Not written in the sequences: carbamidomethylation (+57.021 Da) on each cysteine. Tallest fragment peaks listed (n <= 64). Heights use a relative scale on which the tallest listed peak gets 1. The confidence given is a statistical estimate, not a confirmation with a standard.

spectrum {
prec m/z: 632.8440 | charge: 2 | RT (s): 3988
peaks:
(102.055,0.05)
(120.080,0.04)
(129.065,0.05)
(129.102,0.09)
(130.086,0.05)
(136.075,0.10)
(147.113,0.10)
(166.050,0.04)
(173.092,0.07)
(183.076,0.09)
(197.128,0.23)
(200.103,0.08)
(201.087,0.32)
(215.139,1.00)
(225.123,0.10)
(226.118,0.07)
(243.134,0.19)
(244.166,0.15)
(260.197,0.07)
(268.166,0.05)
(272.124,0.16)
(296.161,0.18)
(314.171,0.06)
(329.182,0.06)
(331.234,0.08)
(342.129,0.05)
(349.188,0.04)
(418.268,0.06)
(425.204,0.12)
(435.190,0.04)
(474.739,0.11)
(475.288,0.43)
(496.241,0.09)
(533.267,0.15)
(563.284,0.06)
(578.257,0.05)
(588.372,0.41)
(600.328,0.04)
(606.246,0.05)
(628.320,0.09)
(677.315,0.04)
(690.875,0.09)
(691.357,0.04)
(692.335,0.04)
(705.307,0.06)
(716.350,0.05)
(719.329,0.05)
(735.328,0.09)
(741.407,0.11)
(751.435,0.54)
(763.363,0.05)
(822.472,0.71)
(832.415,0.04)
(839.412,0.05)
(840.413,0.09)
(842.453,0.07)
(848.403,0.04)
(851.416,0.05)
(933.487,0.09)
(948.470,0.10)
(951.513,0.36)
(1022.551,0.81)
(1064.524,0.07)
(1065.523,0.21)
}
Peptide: EIAEAYLGSAIK, 99%
Modified residues: none
Molecular formula: C57H93N13O19
Theoretical neutral mass: 1263.6711 Da
Bond coverage: 10 of 11
Observed mass: 1263.673 Da
Fragment assignments: [(215.139, "a2"), (1022.551, "y10"), (822.472, "y8"), (751.435, "y7"), (475.288, "y5"), (588.372, "y6"), (951.513, "y9"), (201.087, "internal-AE"), (243.134, "b2"), (296.161, "b3-H2O"), (272.124, "internal-AEA"), (425.204, "b4-H2O"), (147.113, "y1"), (225.123, "b2-H2O"), (136.075, "Y immonium"), (496.241, "b5-H2O"), (183.076, "internal-AE-H2O"), (129.102, "y1-H2O"), (331.234, "y3"), (173.092, "internal-AE-CO"), (260.197, "y2"), (418.268, "y4"), (314.171, "b3"), (329.182, "internal-LGSA"), (130.086, "y1-NH3"), (102.055, "a1"), (435.190, "internal-AEAY"), (677.315, "b6")]

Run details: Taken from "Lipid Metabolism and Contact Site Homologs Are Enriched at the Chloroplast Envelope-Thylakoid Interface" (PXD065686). The sample originates from Lathyrus oleraceus. Sample details: material: chloroplast membrane fraction; extract: sucrose gradient membrane fraction, in-gel tryptic digest. Peptides were generated by digestion with trypsin. Instrument = Orbitrap Eclipse.